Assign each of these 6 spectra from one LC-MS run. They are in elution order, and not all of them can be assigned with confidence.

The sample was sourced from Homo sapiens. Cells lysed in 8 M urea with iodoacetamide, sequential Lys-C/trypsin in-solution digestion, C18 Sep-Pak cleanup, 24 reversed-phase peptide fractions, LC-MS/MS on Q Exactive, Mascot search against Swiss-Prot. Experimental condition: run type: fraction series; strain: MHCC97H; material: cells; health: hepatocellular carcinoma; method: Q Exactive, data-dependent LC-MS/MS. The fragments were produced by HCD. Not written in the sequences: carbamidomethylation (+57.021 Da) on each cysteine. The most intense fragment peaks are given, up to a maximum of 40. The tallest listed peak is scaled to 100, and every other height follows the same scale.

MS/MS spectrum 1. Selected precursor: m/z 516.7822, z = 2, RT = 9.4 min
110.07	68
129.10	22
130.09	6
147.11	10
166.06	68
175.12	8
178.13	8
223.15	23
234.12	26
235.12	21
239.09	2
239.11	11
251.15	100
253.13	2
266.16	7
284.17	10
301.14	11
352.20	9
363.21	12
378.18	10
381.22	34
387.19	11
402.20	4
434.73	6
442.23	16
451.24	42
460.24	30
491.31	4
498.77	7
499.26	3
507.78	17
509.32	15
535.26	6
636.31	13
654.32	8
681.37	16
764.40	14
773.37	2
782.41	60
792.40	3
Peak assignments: 147.11 (y1 +K) | 284.17 (y2 +H) | 381.22 (y3 +P) | 509.32 (y4 +K) | 681.37 (y6 +GD) | 782.41 (y7 +T) | 460.24 (y8^2 +H) | 251.15 (b2 +IH) | 352.20 (b3 +T) | 129.10 (y1-H2O) | 130.09 (y1-NH3) | 266.16 (y2-H2O) | 363.21 (y3-H2O) | 491.31 (y4-H2O) | 764.40 (y7-H2O) | 451.24 (y8-H2O^2) | 434.73 (b8-H2O^2) | 223.15 (a2) | 507.78 (prec-H2O^2) | 235.12 (int(PH)) | 239.11 (int(HT)) | 402.20 (int(TGDK)) | 110.07 (H immonium)
Assignment: IHTGDKPHK (prob. 0.70); or IHTGN(deam)KPHK (prob. 0.20)
The fragments do not clearly separate these candidates.

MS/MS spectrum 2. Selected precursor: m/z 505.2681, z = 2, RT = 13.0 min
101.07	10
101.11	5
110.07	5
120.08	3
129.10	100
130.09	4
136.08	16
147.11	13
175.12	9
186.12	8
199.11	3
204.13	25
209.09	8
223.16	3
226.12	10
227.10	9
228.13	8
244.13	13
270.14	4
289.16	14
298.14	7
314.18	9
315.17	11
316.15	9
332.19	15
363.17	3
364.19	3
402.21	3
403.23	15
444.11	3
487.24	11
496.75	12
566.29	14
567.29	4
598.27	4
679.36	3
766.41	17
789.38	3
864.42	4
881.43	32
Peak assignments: 147.11 (y1 +K) | 204.13 (y2 +G) | 332.19 (y3 +Q) | 403.23 (y4 +A) | 566.29 (y5 +Y) | 766.41 (y7 +SL) | 881.43 (y8 +D) | 244.13 (b2 +KD) | 129.10 (y1-H2O) | 130.09 (y1-NH3) | 186.12 (y2-H2O) | 314.18 (y3-H2O) | 315.17 (y3-NH3) | 226.12 (b2-H2O) | 227.10 (b2-NH3) | 789.38 (b7-NH3) | 101.11 (a1) | 496.75 (prec-NH3^2) | 298.14 (int(DSL-H2O)) | 316.15 (int(DSL)) | 363.17 (int(YAQ)) | 364.19 (int(SLY)) | 101.07 (Q immonium) | 136.08 (Y immonium)
Assignment: KDSLYAQGK (prob. 0.99)

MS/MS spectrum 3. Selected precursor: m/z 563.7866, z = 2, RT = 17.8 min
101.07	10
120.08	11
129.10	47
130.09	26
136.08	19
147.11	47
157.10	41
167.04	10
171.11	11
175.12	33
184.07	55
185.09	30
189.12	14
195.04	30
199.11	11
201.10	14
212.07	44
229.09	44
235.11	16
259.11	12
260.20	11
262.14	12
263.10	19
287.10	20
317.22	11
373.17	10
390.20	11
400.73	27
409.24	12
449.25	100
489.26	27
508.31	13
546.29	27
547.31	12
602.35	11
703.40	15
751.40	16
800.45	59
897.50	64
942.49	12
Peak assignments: 147.11 (y1 +K) | 262.14 (y2 +D) | 390.20 (y3 +Q) | 489.26 (y4 +V) | 602.35 (y5 +I) | 703.40 (y6 +T) | 800.45 (y7 +P) | 400.73 (y7^2) | 897.50 (y8 +P) | 449.25 (y8^2) | 229.09 (b2 +NN) | 129.10 (y1-H2O) | 130.09 (y1-NH3) | 373.17 (y3-NH3) | 212.07 (b2-NH3) | 201.10 (a2) | 171.11 (int(PT-CO)) | 199.11 (int(PT)) | 409.24 (int(PPTI)) | 508.31 (int(PPTIV)) | 101.07 (Q immonium)
Assignment: NNPPTIVQDK selected as M+1 (prob. 0.60); or N(deam)NPPTIVQDK (prob. 0.15); or NN(deam)PPTIVQDK (prob. 0.10)

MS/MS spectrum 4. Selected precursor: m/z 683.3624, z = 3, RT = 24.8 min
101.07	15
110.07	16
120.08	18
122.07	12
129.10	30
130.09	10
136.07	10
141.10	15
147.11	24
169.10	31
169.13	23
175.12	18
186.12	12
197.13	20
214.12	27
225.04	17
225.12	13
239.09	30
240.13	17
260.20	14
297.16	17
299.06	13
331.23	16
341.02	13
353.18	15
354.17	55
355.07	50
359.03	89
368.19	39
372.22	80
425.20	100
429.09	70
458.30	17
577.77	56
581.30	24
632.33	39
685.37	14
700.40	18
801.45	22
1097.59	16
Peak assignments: 147.11 (y1 +K) | 372.22 (y4 +PGA) | 700.40 (y7 +SLQ) | 801.45 (y8 +T) | 1097.59 (y11 +PAQ) | 214.12 (b2 +VN) | 581.30 (b6) | 129.10 (y1-H2O) | 130.09 (y1-NH3) | 186.12 (a2) | 240.13 (int(PAA)) | 297.16 (int(AQP)) | 368.19 (int(PAAQ)) | 101.07 (Q immonium)
Assignment: VNPAAQPVSSPAQTSLQPGAK (prob. 0.90)

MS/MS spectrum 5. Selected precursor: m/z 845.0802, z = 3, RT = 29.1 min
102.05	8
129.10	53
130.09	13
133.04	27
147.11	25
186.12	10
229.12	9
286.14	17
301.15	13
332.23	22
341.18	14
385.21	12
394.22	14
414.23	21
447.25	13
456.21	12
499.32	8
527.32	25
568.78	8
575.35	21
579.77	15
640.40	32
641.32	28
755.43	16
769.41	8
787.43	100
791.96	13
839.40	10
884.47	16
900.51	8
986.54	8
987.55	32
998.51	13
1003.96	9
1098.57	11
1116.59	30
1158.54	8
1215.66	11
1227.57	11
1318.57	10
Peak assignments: 147.11 (y1 +K) | 332.23 (y3 +GK) | 447.25 (y4 +D) | 575.35 (y5 +K) | 787.43 (y7 +PD) | 394.22 (y7^2) | 900.51 (y8 +L) | 987.55 (y9 +S) | 1116.59 (y10 +E) | 1215.66 (y11 +V) | 1003.96 (y17^2) | 186.12 (b2 +KG) | 301.15 (b3 +D) | 414.23 (b4 +I) | 527.32 (b5 +L) | 640.40 (b6 +L) | 755.43 (b7 +D) | 884.47 (b8 +E) | 998.51 (b9 +N) | 1158.54 (b10 +C) | 579.77 (b10^2) | 1318.57 (b11 +C) | 129.10 (y1-H2O) | 130.09 (y1-NH3) | 385.21 (y7-H2O^2) | 1098.57 (y10-H2O) | 499.32 (a5) | 839.40 (prec-NH3^3) | 229.12 (int(DI)) | 286.14 (int(GDI)) | 341.18 (int(PDK)) | 456.21 (int(PDKD)) | 102.05 (E immonium) | 133.04 (C(cam) immonium)
Assignment: KGDILLDENCCVESLPDKDGKK (prob. 0.99)

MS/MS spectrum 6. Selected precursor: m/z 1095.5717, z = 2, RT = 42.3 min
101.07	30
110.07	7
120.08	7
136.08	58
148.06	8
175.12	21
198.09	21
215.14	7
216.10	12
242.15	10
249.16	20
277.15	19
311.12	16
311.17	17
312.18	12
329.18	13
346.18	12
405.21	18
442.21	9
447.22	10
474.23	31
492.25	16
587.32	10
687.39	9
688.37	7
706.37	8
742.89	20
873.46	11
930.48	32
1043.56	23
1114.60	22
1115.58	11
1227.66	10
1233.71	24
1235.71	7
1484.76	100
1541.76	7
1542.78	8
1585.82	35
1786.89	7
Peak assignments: 175.12 (y1 +R) | 312.18 (y2 +H) | 687.39 (y5 +LVY) | 873.46 (y7 +GE) | 930.48 (y8 +G) | 1043.56 (y9 +L) | 1114.60 (y10 +A) | 1484.76 (y13 +PCL) | 742.89 (y13^2) | 1585.82 (y14 +T) | 277.15 (b2 +YL) | 405.21 (b3 +Q) | 492.25 (b4 +S) | 706.37 (b6 +IT) | 474.23 (b4-H2O) | 587.32 (b5-H2O) | 688.37 (b6-H2O) | 249.16 (a2) | 198.09 (int(QS-H2O)) | 215.14 (int(IT)) | 216.10 (int(QS)) | 242.15 (int(LQ)) | 311.17 (int(LQS-H2O)) | 329.18 (int(LQS)) | 442.21 (int(PCLA)) | 101.07 (Q immonium) | 110.07 (H immonium) | 136.08 (Y immonium)
Assignment: YLQSITPCLALGGELVYHR (prob. 0.99)